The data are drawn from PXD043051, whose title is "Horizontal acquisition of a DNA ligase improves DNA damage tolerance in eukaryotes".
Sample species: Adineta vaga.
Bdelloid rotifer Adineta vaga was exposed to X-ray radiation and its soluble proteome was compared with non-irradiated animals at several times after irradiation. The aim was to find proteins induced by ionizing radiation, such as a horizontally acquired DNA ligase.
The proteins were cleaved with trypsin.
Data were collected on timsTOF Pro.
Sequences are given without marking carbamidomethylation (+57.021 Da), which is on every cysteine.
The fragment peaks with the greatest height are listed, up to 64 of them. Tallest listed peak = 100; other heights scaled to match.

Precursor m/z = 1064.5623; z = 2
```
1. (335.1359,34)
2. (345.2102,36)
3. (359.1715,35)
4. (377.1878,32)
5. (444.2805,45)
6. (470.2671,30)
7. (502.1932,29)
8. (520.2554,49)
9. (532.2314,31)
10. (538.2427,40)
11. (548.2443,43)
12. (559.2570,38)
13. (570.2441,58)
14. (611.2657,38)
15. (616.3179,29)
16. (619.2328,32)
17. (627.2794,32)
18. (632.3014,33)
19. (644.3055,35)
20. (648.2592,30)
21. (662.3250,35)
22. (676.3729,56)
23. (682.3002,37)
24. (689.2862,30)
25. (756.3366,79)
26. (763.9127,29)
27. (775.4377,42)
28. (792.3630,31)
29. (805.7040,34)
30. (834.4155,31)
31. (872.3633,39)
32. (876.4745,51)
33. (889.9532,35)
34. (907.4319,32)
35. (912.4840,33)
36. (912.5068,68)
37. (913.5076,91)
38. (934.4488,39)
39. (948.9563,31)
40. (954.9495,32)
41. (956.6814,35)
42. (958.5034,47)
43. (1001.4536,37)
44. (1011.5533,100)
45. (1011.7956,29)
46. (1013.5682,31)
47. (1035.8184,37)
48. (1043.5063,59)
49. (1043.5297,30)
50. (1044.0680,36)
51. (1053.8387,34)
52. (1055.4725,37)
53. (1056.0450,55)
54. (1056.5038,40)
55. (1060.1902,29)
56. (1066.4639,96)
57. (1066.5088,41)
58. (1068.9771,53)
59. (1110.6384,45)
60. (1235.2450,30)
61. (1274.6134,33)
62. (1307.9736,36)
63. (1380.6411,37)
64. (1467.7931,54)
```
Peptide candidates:
* NVYGNIEDLVVHVTMVTPK (prob. 99%)
Mods: none | Formula: C95H154N24O29S | Monoisotopic mass: 2127.1034 Da | Bonds covered: 10 of 18 | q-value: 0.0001 | Residues the ladder does not order: N1-Y3, G4-N5, E7-L9, T14-M15, T17-K19
Fragment ions:
345.2102 → y3
444.2805 → y4
676.3729 → y6
775.4377 → y7
912.5068 → y8
1011.5533 → y9
1110.6384 → y10
1467.7931 → y13
876.4745 → y16²⁺
377.1878 → b3
548.2443 → b5
359.1715 → b3-H2O
644.3055 → b6-NH3
1001.4536 → b9-NH3
834.4155 → b15-NH3²⁺
934.4488 → b17-NH3²⁺
520.2554 → a5
1056.0450 → precursor-NH3²⁺
335.1359 → int(YGN)